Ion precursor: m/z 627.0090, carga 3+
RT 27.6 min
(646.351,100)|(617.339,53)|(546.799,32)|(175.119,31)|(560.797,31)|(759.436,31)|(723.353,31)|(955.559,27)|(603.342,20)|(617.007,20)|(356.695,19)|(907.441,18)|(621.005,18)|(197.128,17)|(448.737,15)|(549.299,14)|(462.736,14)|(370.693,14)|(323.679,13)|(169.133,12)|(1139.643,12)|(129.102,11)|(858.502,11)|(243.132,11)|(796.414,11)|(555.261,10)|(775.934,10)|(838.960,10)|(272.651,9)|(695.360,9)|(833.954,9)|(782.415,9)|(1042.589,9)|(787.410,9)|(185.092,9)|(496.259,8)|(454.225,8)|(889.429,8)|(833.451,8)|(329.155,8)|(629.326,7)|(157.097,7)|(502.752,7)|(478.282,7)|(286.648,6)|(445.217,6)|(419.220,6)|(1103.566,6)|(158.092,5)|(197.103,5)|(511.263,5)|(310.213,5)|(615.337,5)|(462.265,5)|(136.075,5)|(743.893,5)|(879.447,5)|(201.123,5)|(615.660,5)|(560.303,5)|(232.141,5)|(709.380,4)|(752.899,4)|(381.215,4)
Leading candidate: GRDRSPAPSPVLPSSSLR, 99%
Error: -1.1 ppm
Residues whose order the peaks leave open: G1-R2, P6-A7
Peak labels: 157.097 internal SP-CO, 158.092 y1-NH3, 169.133 internal PV-CO, 175.119 y1, 185.092 internal SP, 197.103 b2-NH3, 197.128 internal PV, 201.123 internal SL, 243.132 b4++, 286.648 b5++, 310.213 internal PVL, 323.679 y6++, 329.155 b3, 370.693 b7++, 381.215 internal PSPV, 419.220 b8++, 454.225 b9-NH3++, 462.265 y4, 462.736 b9++, 478.282 y9++, 502.752 b10-NH3++, 511.263 b10++, 549.299 y5, 555.261 b5-NH3, 560.797 b11++, 617.339 b12++, 621.005 parent-H2O+++, 629.326 y6-NH3, 646.351 y6, 709.380 b14++, 723.353 b7-NH3, 743.893 b15-H2O++, 752.899 b15++, 759.436 y7, 775.934 y15++, 787.410 b16-H2O++, 796.414 b16++, 833.451 y16++, 833.954 y16++ isotope, 858.502 y8, 907.441 b9-NH3, 955.559 y9, 1042.589 y10, 1103.566 b11-NH3, 1139.643 y11

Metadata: Recorded for this sample: run type: standard. Acquired with HCD fragmentation. Source: synthetic peptides.